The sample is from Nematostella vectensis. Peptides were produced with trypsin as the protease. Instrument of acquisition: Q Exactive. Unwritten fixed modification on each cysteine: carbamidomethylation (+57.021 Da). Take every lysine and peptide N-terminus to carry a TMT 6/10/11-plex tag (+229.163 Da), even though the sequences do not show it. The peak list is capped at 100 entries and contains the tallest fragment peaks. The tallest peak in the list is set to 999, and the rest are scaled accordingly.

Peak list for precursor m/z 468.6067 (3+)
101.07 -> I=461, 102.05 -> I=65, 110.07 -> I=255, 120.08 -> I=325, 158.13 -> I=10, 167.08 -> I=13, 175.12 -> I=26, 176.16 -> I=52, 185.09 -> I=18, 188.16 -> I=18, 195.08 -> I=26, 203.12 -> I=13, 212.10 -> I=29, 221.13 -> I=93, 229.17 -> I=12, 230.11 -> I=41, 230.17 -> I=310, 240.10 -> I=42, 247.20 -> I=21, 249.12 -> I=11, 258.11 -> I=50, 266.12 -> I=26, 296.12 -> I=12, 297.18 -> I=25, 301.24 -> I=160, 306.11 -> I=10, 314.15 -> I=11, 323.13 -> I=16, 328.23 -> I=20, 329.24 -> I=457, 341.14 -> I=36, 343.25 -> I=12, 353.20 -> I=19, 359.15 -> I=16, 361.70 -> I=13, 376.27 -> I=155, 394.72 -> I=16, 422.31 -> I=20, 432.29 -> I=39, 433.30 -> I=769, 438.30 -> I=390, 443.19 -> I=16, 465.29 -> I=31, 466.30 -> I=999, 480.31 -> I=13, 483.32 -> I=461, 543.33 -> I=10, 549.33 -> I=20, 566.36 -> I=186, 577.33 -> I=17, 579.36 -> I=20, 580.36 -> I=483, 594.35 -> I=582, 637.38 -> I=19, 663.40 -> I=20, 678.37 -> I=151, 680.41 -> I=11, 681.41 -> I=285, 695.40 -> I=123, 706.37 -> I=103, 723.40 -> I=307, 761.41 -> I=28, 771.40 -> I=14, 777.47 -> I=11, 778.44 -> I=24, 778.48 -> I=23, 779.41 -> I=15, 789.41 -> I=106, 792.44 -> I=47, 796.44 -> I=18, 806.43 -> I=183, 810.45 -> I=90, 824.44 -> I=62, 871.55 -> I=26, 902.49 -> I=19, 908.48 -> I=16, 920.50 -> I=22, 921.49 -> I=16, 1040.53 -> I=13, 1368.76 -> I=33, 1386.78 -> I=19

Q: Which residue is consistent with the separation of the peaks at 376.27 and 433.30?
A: That is a gap of 57.03, so it matches glycine (G) (residue mass 57.02).

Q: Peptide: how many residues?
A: Peptide length = 8 residues.

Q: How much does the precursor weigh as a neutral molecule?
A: With 1.00728 as the proton mass, (m/z − 1.00728) × 3 = 1402.798 Da.

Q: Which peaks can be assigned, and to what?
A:
376.27 y1 +K
433.30 y2 +G
580.36 y3 +F
681.41 y4 +T
810.45 y5 +E
329.24 b1 +V
466.30 b2 +H
594.35 b3 +Q
723.40 b4 +E
824.44 b5 +T
663.40 y4-H2O
792.44 y5-H2O
920.50 y6-H2O
921.49 y6-NH3
577.33 b3-NH3
706.37 b4-NH3
353.20 b4-H2O 2+
806.43 b5-H2O
301.24 a1
438.30 a2
566.36 a3
695.40 a4
796.44 a5
221.13 int. TF-CO
230.11 int. QE-CO
240.10 int. QE-H2O
249.12 int. TF
258.11 int. QE
266.12 int. HQ
341.14 int. QET-H2O
359.15 int. QET
101.07 immonium Q
102.05 immonium E
110.07 immonium H
120.08 immonium F
230.17 intact tag

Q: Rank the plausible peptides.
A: VHQETFGK
Posterior probability: 0.99

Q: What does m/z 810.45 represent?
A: m/z 810.45 = y5; the last 5 residues (ETFGK), charge 1+.

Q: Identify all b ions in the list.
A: b1, b2, b3, b4 and b5.

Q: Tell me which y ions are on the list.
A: y1, y2, y3, y4 and y5.